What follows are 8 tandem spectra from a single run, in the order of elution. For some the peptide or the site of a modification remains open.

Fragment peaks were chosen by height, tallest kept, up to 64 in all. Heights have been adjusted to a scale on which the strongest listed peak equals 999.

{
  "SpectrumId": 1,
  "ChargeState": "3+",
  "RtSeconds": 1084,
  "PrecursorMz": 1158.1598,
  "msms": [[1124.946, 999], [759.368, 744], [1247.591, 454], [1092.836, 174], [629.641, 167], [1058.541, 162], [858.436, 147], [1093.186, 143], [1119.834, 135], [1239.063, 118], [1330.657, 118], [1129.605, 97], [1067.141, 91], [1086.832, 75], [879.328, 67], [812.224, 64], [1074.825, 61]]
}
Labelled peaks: y_7 (759.37); y_8 +V (858.44); y_10 +TV (1058.54); y_11 +A (1129.61); y_13 +SN (1330.66); y_25²⁺ (1247.59); y_25-NH3²⁺ (1239.06); b_8-H3PO4 (879.33)
Potential peptides:
- SSSQRS(+79.97)PS(+79.97)PGPNHTSNSSNASNATVVPQNSSAR at M+2 | unlikely
- S(+79.97)SSQRSPS(+79.97)PGPNHTSNSSNASNATVVPQNSSAR at M+2 | unlikely
- SS(+79.97)SQRSPS(+79.97)PGPNHTSNSSNASNATVVPQNSSAR at M+2 | unlikely
- SSS(+79.97)QRSPS(+79.97)PGPNHTSNSSNASNATVVPQNSSAR at M+2 | unlikely
Measured neutral mass: 3471.458 Da (M+2 peak)

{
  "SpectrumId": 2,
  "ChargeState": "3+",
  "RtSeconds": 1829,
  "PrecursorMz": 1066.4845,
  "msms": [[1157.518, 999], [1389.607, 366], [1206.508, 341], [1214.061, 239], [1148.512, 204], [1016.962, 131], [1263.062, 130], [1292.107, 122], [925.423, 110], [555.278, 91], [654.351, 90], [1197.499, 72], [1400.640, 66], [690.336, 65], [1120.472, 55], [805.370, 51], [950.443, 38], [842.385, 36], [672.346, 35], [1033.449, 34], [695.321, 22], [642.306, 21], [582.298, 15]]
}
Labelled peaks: y_6 (690.34); y_7 +D (805.37); y_10 +AED (1120.47); y_13 +PTA (1389.61); y_13²⁺ (695.32); y_22²⁺ (1206.51); y_23²⁺ +I (1263.06); b_7 (672.35); y_22-H3PO4²⁺ (1157.52); y_22-H2O²⁺ (1197.50); y_23-H3PO4²⁺ (1214.06); y_25-H3PO4²⁺ (1292.11); b_6-H2O (555.28); b_7-H2O (654.35); int(PASEEK) (642.31)
Potential peptides:
- VTVDTGVIPASEEKAET(+79.97)PTAAEDDNEGDKK at M+1 | possible
- VTVDTGVIPAS(+79.97)EEKAETPTAAEDDNEGDKK at M+1 | unlikely
Measured neutral mass: 3196.432 Da (M+1 peak)

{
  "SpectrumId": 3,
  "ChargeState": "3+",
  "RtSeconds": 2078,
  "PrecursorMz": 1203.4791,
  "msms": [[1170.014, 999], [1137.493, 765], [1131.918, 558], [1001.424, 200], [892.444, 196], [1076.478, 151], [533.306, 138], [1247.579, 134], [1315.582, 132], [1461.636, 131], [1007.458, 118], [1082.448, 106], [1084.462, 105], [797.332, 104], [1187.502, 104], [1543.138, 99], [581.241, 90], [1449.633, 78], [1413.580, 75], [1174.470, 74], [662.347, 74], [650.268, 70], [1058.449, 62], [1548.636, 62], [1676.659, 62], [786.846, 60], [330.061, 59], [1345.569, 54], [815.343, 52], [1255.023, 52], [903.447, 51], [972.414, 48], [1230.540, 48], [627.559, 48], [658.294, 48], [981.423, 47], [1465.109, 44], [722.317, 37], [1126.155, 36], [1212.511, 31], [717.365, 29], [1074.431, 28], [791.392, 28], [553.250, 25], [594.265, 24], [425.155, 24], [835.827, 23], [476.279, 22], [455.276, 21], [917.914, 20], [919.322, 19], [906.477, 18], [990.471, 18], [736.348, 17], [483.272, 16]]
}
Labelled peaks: y_4 (476.28); y_5 +G (533.31); y_6 +E (662.35); y_7 +E (791.39); y_8 +T (892.44); y_9 +D (1007.46); y_10 +S(+79.97) (1174.47); b_3 +RS(+79.97)T (425.16); b_5 +GV (581.24); b_7 +SF (815.34); b_8 +W (1001.42); b_10 +TQ (1230.54); b_11 +D (1345.57); b_14 +SDE (1676.66); y_10-H3PO4 (1076.48); y_12-NH3 (1413.58); y_13-H3PO4 (1461.64); y_14-NH3²⁺ (835.83); y_17-H3PO4²⁺ (981.42); y_19-H3PO4²⁺ (1082.45); b_5-H3PO4 (483.27); b_6-H2O (650.27); b_7-H3PO4 (717.37); b_7-H2O (797.33); b_8-H3PO4 (903.45); b_9-H2O (1084.46); b_10-H2O (1212.51); b_11-H3PO4 (1247.58); b_13-H3PO4 (1449.63); a_5 (553.25)
Potential peptides:
- RS(+79.97)TGVSFWTQDSDENEQEQQS(+79.97)DTEEGSNKK at M+2 | likely
- RST(+79.97)GVSFWTQDSDENEQEQQS(+79.97)DTEEGSNKK at M+2 | unlikely
Measured neutral mass: 3607.415 Da (M+2 peak)

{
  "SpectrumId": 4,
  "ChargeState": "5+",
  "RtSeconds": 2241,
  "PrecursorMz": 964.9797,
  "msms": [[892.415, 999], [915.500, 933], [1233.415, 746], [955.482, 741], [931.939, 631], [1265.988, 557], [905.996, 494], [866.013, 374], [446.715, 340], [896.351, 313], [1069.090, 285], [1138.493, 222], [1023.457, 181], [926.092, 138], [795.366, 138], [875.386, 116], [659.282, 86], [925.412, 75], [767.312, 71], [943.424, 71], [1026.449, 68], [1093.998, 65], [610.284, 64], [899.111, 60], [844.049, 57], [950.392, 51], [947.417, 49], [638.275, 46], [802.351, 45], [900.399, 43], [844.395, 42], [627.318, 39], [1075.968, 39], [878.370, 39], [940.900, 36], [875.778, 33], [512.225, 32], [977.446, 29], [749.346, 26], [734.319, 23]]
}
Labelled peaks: y_5 (610.28); y_7 +GQ (795.37); y_8 +P (892.42); y_8²⁺ (446.72); y_9 +M (1023.46); y_9²⁺ (512.23); y_10 +D (1138.49); b_5 (638.28); b_6 +E (767.31); b_7 +E (896.35); y_8-NH3 (875.39); int(PGQNFD) (659.28)
Potential peptides:
- HQWGEEEPNS(+79.97)QMEKDHNSEDEDEDKYADDIDMPGQNFDSK at M+2 | unlikely
- HQWGEEEPNSQMEKDHNS(+79.97)EDEDEDKYADDIDMPGQNFDSK at M+2 | unlikely
- HQWGEEEPNSQMEKDHNSEDEDEDKY(+79.97)ADDIDMPGQNFDSK at M+2 | unlikely
Measured neutral mass: 4819.862 Da (M+2 peak)

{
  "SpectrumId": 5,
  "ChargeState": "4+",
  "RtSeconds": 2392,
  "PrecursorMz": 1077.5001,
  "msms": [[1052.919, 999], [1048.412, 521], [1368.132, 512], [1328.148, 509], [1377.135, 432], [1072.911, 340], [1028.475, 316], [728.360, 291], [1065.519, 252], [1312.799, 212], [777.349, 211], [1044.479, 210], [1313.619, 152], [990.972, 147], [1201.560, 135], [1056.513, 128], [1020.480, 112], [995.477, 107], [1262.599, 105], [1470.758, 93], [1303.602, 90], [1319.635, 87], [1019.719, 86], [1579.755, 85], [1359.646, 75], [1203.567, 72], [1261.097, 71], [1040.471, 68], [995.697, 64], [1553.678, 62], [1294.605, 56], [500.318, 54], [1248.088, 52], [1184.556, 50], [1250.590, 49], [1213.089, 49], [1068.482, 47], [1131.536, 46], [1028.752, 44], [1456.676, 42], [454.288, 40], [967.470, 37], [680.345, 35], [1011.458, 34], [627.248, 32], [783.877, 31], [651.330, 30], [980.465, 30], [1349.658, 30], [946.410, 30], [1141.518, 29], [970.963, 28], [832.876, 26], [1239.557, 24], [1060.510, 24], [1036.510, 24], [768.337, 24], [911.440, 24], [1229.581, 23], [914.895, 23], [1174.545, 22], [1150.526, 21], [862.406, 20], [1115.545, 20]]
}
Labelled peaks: y_5 (680.35); y_8 +SEA (967.47); y_10 +SS (1141.52); y_16 (1553.68); y_16²⁺ (777.35); y_38⁴⁺ (1019.72); b_14 (1579.76); b_22²⁺ (1248.09); b_24²⁺ +EE (1377.14); y_7-H2O (862.41); y_14-H3PO4²⁺ (651.33); y_16-H3PO4²⁺ (728.36); y_16-H2O²⁺ (768.34); y_17-H2O²⁺ (832.88); y_21-H3PO4²⁺ (990.97); y_25-H3PO4²⁺ (1250.59); b_19-H3PO4²⁺ (1065.52); b_21-H2O²⁺ (1203.57); b_23-H2O²⁺ (1303.60); b_24-H3PO4²⁺ (1328.15); b_24-H2O²⁺ (1368.13)
Potential peptides:
- ETPQGELRPEVVEDEVPRS(+79.97)PVAEEPGGGGSSSSEAKLS(+79.97)PR at M+1 | likely
Measured neutral mass: 4305.971 Da (M+1 peak)

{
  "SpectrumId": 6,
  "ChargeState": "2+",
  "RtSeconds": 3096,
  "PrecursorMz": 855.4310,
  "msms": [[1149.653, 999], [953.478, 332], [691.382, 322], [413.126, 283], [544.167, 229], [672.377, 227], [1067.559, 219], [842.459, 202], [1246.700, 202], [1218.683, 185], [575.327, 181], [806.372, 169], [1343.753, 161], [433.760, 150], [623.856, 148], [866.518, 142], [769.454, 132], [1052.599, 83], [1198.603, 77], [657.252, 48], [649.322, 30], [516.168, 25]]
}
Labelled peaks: y_8 (842.46); y_10 +PI (1052.60); y_11 +P (1149.65); y_11²⁺ (575.33); y_12 +P (1246.70); y_12²⁺ (623.86); y_13 +P (1343.75); y_13²⁺ (672.38); b_6 (657.25)
Potential peptides:
- T(+79.97)PSPPPPIPEDIALGK at M+1 | likely
- TPS(+79.97)PPPPIPEDIALGK at M+1 | unlikely
Measured neutral mass: 1708.847 Da (M+1 peak)

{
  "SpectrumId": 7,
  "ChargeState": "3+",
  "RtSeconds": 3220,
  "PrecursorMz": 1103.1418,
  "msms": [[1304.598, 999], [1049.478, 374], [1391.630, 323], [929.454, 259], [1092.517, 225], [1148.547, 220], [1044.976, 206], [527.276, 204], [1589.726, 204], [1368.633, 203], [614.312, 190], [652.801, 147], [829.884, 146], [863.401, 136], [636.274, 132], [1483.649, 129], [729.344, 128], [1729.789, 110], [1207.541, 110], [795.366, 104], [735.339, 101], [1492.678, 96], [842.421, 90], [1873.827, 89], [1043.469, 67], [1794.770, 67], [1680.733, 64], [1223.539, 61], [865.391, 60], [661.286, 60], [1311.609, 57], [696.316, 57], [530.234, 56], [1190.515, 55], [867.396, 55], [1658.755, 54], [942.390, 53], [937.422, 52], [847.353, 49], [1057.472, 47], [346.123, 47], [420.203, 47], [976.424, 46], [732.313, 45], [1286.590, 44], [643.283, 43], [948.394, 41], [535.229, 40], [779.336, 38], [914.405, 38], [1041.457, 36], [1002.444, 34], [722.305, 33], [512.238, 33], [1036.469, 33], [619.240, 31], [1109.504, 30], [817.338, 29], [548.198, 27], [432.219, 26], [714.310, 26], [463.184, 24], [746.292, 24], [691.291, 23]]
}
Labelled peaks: y_5 (527.28); y_6 +S (614.31); y_7 +D (729.34); y_8 +L (842.42); y_9 +S (929.45); y_10 +Y (1092.52); y_11 +D (1207.54); y_12 +P (1304.60); y_12²⁺ (652.80); y_13 +S (1391.63); y_13²⁺ (696.32); y_14 +T (1492.68); y_15 +P (1589.73); y_15²⁺ (795.37); y_11-NH3 (1190.52); y_12-H2O (1286.59); y_16-H3PO4 (1658.76); y_16-H3PO4²⁺ (829.88); y_17-H3PO4 (1729.79); y_17-H3PO4²⁺ (865.39); y_19-H3PO4 (1873.83); y_19-H3PO4²⁺ (937.42); b_5-H2O (512.24); int(SEE) (346.12); int(SPDY) (463.18); int(PDYSLD) (691.29)
Potential peptides:
- ALSEEM(+15.99)ADTLEEGSAS(+79.97)PTSPDYSLDSPGPEK at M+1 | probable
Chemical formula: C134H209N32O61PS | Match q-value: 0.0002 | Measured neutral mass: 3306.404 Da (M+1 peak) | Order not shown by the fragments: A1-S16, P27-K31

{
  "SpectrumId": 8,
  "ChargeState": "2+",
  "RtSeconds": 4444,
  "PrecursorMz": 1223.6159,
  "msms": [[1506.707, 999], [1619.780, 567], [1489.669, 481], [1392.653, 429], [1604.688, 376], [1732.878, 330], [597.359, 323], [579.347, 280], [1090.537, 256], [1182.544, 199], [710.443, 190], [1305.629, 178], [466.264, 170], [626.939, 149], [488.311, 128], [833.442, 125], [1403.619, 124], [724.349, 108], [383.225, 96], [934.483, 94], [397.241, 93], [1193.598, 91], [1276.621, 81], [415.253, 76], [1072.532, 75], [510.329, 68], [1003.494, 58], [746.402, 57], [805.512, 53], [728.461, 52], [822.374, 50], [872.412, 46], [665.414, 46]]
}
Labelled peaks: y_4 (488.31); y_6 +EE (746.40); y_7 +S (833.44); y_8 +T (934.48); y_12 (1403.62); y_14 +NS (1604.69); b_4 (415.25); b_7 +SLL (728.46); y_9-H3PO4 (1003.49); y_10-H3PO4 (1090.54); y_12-H3PO4 (1305.63); y_13-H3PO4 (1392.65); y_14-H3PO4 (1506.71); y_15-H3PO4 (1619.78); y_16-H3PO4 (1732.88); b_4-H2O (397.24); b_6-H2O (597.36); b_7-H2O (710.44)
Potential peptides:
- SILTSLLLNSSQSS(+79.97)TSEETVLR at M+1 | possible
- SILTSLLLNSSQS(+79.97)STSEETVLR at M+1 | unlikely
Measured neutral mass: 2445.217 Da (M+1 peak)

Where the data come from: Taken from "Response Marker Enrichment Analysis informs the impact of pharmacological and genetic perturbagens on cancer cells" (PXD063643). Material from Homo sapiens was analysed. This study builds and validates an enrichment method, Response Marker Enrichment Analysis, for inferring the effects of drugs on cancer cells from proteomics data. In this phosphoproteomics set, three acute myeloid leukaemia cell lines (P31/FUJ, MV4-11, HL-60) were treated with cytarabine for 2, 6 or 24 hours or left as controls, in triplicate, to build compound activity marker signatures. The sample: strain: P31/FUJ; material: acute myeloid leukaemia cell line cells; health: acute myeloid leukaemia; treatment: cytarabine; dose: 2 µM; time: 24 h; extract: phosphopeptide enrichment (TiO2). Cleavage enzyme: trypsin. The instrument in this experiment was Q Exactive.